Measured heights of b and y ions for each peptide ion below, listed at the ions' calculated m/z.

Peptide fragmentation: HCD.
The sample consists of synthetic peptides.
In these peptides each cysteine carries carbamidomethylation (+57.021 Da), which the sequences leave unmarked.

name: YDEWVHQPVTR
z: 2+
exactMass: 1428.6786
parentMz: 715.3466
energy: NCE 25
mz_array: [175.119,276.167,279.098,369.206,408.140,418.741,472.288,511.780,576.301,594.219,600.346,633.815,693.288,737.405,830.347,836.474,958.405,1022.553,1154.526]
intensity_array: [5,4,8,6,23,3,56,21,58,22,36,16,21,100,22,38,36,10,4]
assignment: ["y1","y2","b2","y6++","b3","y7++","y4","y8++","y9++","b4","y5","y10++","b5","y6","b6","y7","b7","y8","b9"]

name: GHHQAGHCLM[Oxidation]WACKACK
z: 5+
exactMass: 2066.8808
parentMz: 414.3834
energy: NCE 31
mz_array: [147.113,166.577,195.088,242.446,266.125,295.789,307.143,332.147,333.484,333.657,363.165,369.175,378.181,443.180,462.215,499.722,506.276,513.223,531.242,535.733,573.240,588.264,666.306,737.343,923.423]
intensity_array: [71,22,87,13,17,34,61,38,17,29,74,38,100,76,42,54,41,11,18,29,61,22,66,70,15]
assignment: ["y1","b3++","b2","b7+++","b5++","b8+++","y2","b3","b9+++","y5++","b7++","y6++","y3","b8++","y7++","b9++","y4","y12+++","b5","y8++","b10++","b6","y5","y6","y7"]

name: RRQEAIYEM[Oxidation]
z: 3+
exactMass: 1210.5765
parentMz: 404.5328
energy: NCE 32
mz_array: [157.108,166.053,221.138,285.659,313.210,321.178,377.720,459.251,523.773,570.311,641.348,754.432]
intensity_array: [4,69,3,66,3,89,100,80,35,3,15,17]
assignment: ["b2++","y1","b3++","b4++","b2","b5++","b6++","b7++","b8++","b4","b5","b6"]

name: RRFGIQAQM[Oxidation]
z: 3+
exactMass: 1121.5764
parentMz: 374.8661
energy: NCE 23
mz_array: [166.053,294.112,315.695,379.725,415.243,460.278,479.272,758.442,829.479]
intensity_array: [28,1,2,25,57,1,100,1,1]
assignment: ["y1","y2","b5++","b6++","b7++","b3","b8++","b6","b7"]